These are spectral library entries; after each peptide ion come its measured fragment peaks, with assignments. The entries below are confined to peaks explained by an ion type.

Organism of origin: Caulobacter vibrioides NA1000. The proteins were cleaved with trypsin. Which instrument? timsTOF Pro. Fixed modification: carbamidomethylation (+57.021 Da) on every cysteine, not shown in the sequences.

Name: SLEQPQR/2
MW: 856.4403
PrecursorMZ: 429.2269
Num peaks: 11
303.175 3 y2
383.203 25 y3-NH3
400.230 59 y3
458.223 2 b4
510.275 18 y4-H2O
511.261 13 y4-NH3
528.285 16 y4
639.323 14 y5-H2O
640.312 21 y5-NH3
657.331 100 y5
770.422 4 y6
P(correct): 99%

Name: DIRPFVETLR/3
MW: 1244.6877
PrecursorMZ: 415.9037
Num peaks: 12
385.220 40 b3
389.252 76 y3
465.253 7 b4-NH3
482.268 17 b4
500.282 27 y4-H2O
514.316 17 internal IRPF
518.291 82 y4
527.284 7 b9-H2O++
601.345 73 a5
629.338 100 b5
700.410 11 a6
728.399 8 b6
P(correct): 99%

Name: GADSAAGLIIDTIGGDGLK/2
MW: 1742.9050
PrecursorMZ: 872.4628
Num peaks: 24
244.094 15 b3
331.119 13 b4
342.204 8 internal IID
384.155 15 b5-H2O
387.185 9 internal DTIG
402.163 7 b5
414.237 6 y4-H2O
455.188 26 b6-H2O
473.199 30 b6
489.263 17 y5
502.225 6 a7
512.207 62 b7-H2O
530.221 30 b7
546.287 12 y6
625.292 27 b8-H2O
643.304 18 b8
659.380 17 y7
756.391 13 b9
760.418 22 y8
863.459 6 precursor-H2O++
875.443 57 y9
988.530 100 y10
1101.613 63 y11
1271.734 48 y13
P(correct): 99%

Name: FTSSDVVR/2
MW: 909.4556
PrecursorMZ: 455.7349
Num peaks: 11
221.125 3 a2
249.122 2 b2
257.162 3 y2-NH3
336.155 3 b3
373.254 19 y3
389.166 2 internal SSDV
488.284 18 y4
575.314 27 y5
662.349 100 y6
745.392 4 y7-H2O
763.395 49 y7
P(correct): 99%